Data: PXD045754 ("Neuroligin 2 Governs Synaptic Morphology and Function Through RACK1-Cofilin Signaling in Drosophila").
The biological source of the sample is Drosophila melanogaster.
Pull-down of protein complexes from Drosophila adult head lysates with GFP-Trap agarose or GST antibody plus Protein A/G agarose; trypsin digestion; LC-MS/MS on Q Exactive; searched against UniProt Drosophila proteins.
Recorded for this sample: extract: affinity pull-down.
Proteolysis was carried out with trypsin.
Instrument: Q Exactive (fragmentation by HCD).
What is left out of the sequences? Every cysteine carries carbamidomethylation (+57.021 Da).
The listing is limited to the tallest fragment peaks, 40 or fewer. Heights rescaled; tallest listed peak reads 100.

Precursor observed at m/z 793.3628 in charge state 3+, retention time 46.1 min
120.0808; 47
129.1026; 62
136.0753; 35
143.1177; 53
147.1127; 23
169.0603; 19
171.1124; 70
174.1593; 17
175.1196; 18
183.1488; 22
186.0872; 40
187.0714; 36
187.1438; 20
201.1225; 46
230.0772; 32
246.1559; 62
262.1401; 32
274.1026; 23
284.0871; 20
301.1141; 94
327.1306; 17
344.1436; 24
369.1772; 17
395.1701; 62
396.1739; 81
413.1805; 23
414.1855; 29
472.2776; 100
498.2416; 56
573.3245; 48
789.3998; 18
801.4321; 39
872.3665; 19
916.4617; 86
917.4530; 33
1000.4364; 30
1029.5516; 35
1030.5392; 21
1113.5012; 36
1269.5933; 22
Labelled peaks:
  301.1141 b(3)
  246.1559 y(2)
  498.2416 y(4)
  186.0872 b(2)
  1113.5012 y(9)
  136.0753 imm(Y)
  1269.5933 y(11)
  284.0871 b(3)-NH3
  872.3665 y(7)
  169.0603 b(2)-NH3
  175.1196 y(1)
Interpretation: ANDISTGATDYGVIQCVDHDAR
Probability correct: 90%
Mods: only the fixed ones | Formula: C97H152N30O38S | Theoretical neutral mass: 2377.0605 Da | Error: +2.6 ppm | Intensity explained: 27% | Cleavages seen: 8 of 21 | Order not shown by the fragments: A1-N2, I4-Y11, G12-V13, I14-Q15, C16-D18, H19-D20